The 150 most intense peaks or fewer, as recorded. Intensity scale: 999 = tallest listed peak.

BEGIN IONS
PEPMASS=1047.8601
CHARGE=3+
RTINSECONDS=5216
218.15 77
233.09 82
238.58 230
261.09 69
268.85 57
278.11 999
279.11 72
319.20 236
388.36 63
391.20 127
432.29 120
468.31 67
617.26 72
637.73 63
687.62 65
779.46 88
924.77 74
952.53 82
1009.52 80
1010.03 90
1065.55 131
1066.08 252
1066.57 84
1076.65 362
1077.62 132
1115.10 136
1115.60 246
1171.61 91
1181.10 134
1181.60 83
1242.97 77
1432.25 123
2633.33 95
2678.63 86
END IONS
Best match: YNLENFMVIN(deam)AVAFDHADPSIFTVLTAK (0.70); or anything else (0.30)
Observed mass: 3140.558 Da
Annotation:
b2: 278.11
y10: 1076.65
y20²⁺: 1066.08
y21²⁺: 1115.60
y3: 319.20
y22²⁺: 1181.10
b3: 391.20
y4: 432.29
y7: 779.46
y20²⁺ 13C: 1066.57
y22²⁺ 13C: 1181.60
y19²⁺: 1009.52
y2: 218.15
b2 13C: 279.11
b5-NH3: 617.26
b2-NH3: 261.09

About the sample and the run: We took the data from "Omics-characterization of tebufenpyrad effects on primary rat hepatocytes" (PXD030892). Organism(s): Rattus norvegicus. Cells lysed in IP lysis buffer; media proteins acetone-precipitated; urea denaturation, TCEP reduction, iodoacetamide alkylation, trypsin digestion, C18 tip desalting; LC-MS/MS on Q Exactive. The sample: treatment: vehicle (DMSO); dose: 0 µM (1% DMSO); time: 24 h. The proteins underwent trypsin digestion. What were the spectra measured on? Q Exactive.